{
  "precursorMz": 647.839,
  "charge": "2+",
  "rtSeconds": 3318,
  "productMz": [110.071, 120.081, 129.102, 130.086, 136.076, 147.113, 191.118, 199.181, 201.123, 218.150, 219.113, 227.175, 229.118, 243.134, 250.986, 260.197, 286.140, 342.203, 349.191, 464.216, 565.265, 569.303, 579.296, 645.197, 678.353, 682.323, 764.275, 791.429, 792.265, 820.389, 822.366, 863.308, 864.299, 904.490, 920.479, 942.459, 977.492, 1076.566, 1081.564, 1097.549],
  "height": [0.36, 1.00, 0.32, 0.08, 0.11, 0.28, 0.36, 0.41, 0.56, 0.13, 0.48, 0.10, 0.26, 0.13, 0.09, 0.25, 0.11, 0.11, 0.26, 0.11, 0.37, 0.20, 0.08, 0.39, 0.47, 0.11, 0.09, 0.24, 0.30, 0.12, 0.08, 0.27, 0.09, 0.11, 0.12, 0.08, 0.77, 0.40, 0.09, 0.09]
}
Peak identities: 147.113 -> y1 +K | 218.150 -> y2 +A | 349.191 -> y3 +M | 464.216 -> y4 +D | 565.265 -> y5 +T | 678.353 -> y6 +I | 791.429 -> y7 +I | 920.479 -> y8 +E | 977.492 -> y9 +G | 1076.566 -> y10 +V | 219.113 -> b2 +FA | 129.102 -> y1-H2O | 130.086 -> y1-NH3 | 201.123 -> y2-NH3 | 191.118 -> a2 | 199.181 -> int. II-CO | 227.175 -> int. II | 243.134 -> int. EI | 286.140 -> int. VGE | 120.081 -> imm(F)
Possible sequences:
1) FAVGEIITDMAK (prob. 99%)
Calculated monoisotopic mass: 1293.6639 Da
Bonds covered: 10 of 11
Protein: Serine/threonine-protein kinase VRK1 (VRK1, Q99986)
Location: 23-34
Taxon: Homo sapiens
Measured neutral mass: 1293.663 Da
Stretches of unproven order: F1-A2

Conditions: The sample comes from Homo sapiens. The fragmentation method was HCD.